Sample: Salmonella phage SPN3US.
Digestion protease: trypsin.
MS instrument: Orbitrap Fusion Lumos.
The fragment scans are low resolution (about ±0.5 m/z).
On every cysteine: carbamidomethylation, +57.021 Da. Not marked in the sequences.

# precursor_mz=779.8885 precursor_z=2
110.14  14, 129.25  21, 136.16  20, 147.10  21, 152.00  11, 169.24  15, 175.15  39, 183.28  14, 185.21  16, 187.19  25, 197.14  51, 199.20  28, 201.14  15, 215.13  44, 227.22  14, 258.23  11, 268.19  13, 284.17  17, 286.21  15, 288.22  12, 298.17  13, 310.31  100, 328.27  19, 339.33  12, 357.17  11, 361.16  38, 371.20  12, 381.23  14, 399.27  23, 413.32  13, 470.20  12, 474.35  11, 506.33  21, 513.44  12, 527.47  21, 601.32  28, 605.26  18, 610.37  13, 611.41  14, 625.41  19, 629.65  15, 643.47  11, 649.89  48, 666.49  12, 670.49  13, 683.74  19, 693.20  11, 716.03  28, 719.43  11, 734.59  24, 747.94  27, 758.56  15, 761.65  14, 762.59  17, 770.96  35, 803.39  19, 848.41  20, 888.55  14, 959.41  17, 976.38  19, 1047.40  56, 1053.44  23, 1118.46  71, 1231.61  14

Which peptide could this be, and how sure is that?
ITLIAAQNEEDGER
Match probability: 99%
Lower-ranked matches: none

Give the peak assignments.
175.15 y1 | 187.19 a2 | 197.14 b2-H2O | 215.13 b2 | 310.31 b3-H2O | 328.27 b3 | 361.16 y3 | 413.32 a4 | 605.26 y5 | 770.96 p-H2O++ | 848.41 y7 | 976.38 y8 | 1047.40 y9 | 1118.46 y10 | 1231.61 y11